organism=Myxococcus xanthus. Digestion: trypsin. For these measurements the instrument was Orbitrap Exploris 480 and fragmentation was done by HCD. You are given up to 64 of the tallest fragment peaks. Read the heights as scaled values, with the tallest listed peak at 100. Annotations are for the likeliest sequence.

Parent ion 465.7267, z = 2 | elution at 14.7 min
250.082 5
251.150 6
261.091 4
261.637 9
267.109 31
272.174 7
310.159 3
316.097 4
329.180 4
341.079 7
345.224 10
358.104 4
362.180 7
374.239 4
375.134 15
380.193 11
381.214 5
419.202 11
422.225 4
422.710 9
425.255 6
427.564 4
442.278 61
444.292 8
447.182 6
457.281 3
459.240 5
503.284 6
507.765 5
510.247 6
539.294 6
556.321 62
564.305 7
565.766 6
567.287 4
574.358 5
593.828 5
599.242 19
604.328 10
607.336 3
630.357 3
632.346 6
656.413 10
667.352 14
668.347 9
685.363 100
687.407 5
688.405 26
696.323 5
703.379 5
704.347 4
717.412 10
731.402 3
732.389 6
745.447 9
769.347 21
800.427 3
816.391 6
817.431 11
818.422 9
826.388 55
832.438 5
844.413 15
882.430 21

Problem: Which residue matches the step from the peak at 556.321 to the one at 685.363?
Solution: The step is 129.042; glutamate (E) has residue mass 129.043 and matches it.

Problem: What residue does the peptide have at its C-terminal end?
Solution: R, that is, arginine.

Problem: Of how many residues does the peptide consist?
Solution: Peptide length = 8 residues.

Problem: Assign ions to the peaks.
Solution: 345.224: y(3); 358.104: b(3)-NH3; 375.134: b(3); 425.255: y(4)-NH3; 442.278: y(4); 539.294: y(5)-NH3; 556.321: y(5); 667.352: y(6)-H2O; 685.363: y(6)

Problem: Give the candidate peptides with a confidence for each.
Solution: NMENPLGR
Certainty: 0.99